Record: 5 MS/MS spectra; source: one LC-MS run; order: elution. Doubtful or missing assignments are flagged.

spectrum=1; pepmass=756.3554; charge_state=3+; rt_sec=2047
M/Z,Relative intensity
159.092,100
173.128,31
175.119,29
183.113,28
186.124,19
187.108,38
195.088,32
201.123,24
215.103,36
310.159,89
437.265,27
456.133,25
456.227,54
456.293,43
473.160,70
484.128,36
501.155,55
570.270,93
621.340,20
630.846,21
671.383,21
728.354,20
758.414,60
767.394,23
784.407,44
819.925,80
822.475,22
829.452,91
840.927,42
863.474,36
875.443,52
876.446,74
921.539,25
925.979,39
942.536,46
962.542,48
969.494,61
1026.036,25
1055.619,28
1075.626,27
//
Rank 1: C[Carbamidomethyl]GN[Ammonia-loss]WQAC[Carbamidomethyl]ANFIVNKKMNTK, probability 30%; or C[Carbamidomethyl]GNWQ[Ammonia-loss]AC[Carbamidomethyl]ANFIVNKKMNTK, probability 10%
Neutral mass: 2266.044 Da
Peak labels (first sequence):
621.340	y5
863.474	y7
962.542	y8
1075.626	y9
784.407	y13 2+
819.925	y14 2+
501.155	b4
875.443	y15-NH3 2+
484.128	b4-NH3
473.160	a4
159.092	imm W

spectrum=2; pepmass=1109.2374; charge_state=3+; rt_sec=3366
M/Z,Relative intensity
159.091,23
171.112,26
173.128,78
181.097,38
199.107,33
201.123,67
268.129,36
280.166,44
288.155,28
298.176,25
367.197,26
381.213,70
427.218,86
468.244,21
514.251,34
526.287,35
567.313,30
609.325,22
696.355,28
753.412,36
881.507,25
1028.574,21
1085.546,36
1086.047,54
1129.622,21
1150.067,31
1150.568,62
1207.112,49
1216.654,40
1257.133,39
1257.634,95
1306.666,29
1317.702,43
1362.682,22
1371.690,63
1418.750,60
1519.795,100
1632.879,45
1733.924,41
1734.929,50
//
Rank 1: SLSPTVEVTLEGDTYTLTTTSTFKTSAISFK, probability 99%
Mods: none
Precursor error: +1.2 ppm
Protein match: Fatty acid-binding protein, muscle (fabp, Q8INK3)
Neutral mass: 3324.690 Da
Peak labels:
381.213	y3
753.412	y7
881.507	y8
1028.574	y9
1129.622	y10
1216.654	y11
1317.702	y12
1418.750	y13
1519.795	y14
1632.879	y15
1733.924	y16
1085.546	y20 2+
1150.067	y21 2+
1257.133	y23 2+
1306.666	y24 2+
201.123	b2
288.155	b3
1362.682	y25-NH3 2+
367.197	b4-H2O
468.244	b5-H2O
567.313	b6-H2O
696.355	b7-H2O
173.128	a2
171.112	int PT-CO
181.097	int PT-H2O
199.107	int PT
280.166	int LSP-H2O
298.176	int LSP
427.218	int PTVE
526.287	int PTVEV
1086.047	y20 2+ 13C
1150.568	y21 2+ 13C
1257.634	y23 2+ 13C
1734.929	y16 13C

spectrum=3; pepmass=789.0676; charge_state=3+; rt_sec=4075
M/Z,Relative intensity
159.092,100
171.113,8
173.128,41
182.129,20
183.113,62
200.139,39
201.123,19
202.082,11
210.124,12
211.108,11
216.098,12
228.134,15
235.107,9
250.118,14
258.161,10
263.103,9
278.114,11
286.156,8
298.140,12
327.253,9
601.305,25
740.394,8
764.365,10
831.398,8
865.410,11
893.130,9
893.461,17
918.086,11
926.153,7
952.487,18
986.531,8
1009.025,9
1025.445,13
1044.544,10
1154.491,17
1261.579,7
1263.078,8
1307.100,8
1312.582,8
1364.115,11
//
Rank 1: [Carbamidomethyl]-STGAALSIAVGLLEC[Carbamidomethyl]TYPNTGGR, probability 25%
Neutral mass: 2364.181 Da
Peak labels:
601.305	y6
764.365	y7
865.410	y8
1025.445	y9
1154.491	y10
952.487	y18-NH3 2+
740.394	b8-H2O

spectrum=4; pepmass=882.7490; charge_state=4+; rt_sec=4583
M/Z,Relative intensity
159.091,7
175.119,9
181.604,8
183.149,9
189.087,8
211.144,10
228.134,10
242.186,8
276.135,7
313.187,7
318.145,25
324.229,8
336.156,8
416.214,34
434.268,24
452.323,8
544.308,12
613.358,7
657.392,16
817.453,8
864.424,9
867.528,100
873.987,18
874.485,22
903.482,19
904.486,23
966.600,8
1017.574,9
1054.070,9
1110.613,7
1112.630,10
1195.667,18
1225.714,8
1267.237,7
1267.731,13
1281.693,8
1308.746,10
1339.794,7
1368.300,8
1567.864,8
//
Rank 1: TSFFQALSIPTK[Carbamidomethyl]ISKGTIEIINDVPILKPGDK, probability 15%; or TSFFQALSIPTKISK[Carbamidomethyl]GTIEIINDVPILKPGDK, probability 15%
Neutral mass: 3526.967 Da
Peak labels (first sequence):
416.214	y4
544.308	y5
657.392	y6
867.528	y8
434.268	y8 2+
966.600	y9
1195.667	y11
1308.746	y12
1267.237	y23 2+
189.087	b2
336.156	b3
1054.070	b19 2+
1110.613	b20 2+
1281.693	b23 2+
318.145	b3-H2O
864.424	b8-H2O
183.149	int IP-CO
211.144	int IP
228.134	int IN
242.186	int LK
276.135	int FQ
313.187	int QAL
324.229	int PIL
452.323	int PILK
1267.731	y23 2+ 13C

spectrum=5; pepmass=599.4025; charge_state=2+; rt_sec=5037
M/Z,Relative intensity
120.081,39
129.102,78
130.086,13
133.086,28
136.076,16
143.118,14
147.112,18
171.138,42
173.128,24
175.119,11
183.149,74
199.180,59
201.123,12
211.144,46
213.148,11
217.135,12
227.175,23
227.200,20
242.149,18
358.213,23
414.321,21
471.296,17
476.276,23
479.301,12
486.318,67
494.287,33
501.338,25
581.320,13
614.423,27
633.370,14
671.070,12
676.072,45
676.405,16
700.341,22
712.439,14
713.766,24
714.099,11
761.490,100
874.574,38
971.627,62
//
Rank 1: LLPLFLIQLK, probability 99%
Mods: none
Precursor error: +0.7 ppm
Protein match: Serine/threonine-protein phosphatase PP2A 65 kDa regulatory subunit (Pp2A-29B, P36179)
Neutral mass: 1196.790 Da
Peak labels:
147.112	y1
501.338	y4
614.423	y5
761.490	y6
874.574	y7
971.627	y8
486.318	y8 2+
227.175	b2
129.102	y1-H2O
130.086	y1-NH3
199.180	a2
183.149	int LP-CO
211.144	int LP
242.149	int IQ
358.213	int PLF
471.296	int LPLF
712.439	int PLFLIQ
120.081	imm F

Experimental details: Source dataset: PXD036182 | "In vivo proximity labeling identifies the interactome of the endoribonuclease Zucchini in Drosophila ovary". Sample: Drosophila melanogaster. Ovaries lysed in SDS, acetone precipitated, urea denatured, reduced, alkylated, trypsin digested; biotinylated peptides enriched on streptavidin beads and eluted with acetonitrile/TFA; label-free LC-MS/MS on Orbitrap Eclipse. The sample: material: ovary; genotype: transgenic Zucchini-TurboID; treatment: bait: Zucchini-TurboID; extract: streptavidin-enriched biotinylated peptides. The digest was prepared with trypsin. Acquired on Orbitrap Eclipse with HCD.